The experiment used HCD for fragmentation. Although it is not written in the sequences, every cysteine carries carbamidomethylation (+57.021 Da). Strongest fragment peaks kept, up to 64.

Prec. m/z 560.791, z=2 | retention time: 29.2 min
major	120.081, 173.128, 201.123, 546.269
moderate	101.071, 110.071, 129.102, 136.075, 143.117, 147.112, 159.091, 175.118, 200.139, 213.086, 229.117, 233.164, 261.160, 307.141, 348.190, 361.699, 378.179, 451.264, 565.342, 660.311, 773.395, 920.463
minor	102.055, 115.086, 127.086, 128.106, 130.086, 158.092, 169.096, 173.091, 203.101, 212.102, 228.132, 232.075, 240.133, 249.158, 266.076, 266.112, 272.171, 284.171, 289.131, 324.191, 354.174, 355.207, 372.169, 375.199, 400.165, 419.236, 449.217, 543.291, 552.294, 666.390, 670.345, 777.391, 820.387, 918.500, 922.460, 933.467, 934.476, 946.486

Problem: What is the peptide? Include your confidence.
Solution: TVFLNPAACK (confidence 99%)

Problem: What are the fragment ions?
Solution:
120.081 imm F
129.102 y1-H2O
130.086 y1-NH3
147.112 y1
169.096 int(PA)
173.128 a2
200.139 int(LN-CO)
201.123 b2
212.102 int(NP)
228.132 int(LN)
232.075 int(AC)
233.164 int(FL-CO)
240.133 int(PAA)
261.160 int(FL)
289.131 y2-H2O
307.141 y2
348.190 b3
354.174 int(NPAA)
375.199 int(FLN)
378.179 y3
400.165 int(PAAC)
449.217 y4
546.269 y5
660.311 y6
773.395 y7
920.463 y8

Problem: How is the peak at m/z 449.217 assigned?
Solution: The peak at m/z 449.217 is assigned to y4, which represents the last 4 residues (AACK), charge 1+.